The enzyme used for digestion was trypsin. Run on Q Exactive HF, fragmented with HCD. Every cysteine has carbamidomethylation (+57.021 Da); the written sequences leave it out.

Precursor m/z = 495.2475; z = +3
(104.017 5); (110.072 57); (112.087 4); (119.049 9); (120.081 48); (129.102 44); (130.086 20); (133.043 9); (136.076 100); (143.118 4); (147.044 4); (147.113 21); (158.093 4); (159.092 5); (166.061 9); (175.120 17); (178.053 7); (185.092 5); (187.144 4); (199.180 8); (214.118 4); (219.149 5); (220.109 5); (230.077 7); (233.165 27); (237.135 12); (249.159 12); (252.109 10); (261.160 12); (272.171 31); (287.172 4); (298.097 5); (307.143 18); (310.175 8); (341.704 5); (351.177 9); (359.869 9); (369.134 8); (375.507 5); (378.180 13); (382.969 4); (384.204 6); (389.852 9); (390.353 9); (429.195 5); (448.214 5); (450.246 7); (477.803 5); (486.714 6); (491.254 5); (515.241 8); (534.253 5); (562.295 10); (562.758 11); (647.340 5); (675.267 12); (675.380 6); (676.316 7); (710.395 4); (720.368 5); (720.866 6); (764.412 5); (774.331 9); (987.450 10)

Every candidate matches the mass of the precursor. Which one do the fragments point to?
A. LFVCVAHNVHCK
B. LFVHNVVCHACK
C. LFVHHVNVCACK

Final answer: B, LFVHNVVCHACK.

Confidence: 0.99
Annotated peaks:
y1: 147.11
y2: 307.14
y3: 378.18
y4: 515.24
y5: 675.27
y6: 774.33
y8: 987.45
y9²⁺: 562.76
y9³⁺: 375.51
b2: 261.16
b6: 710.40
y1-H2O: 129.10
y1-NH3: 130.09
a2: 233.17
internal-VHN: 351.18
internal-CHA: 369.13
internal-FVH: 384.20
internal-VHNV: 450.25
immonium H: 110.07
immonium F: 120.08
immonium C(cam): 133.04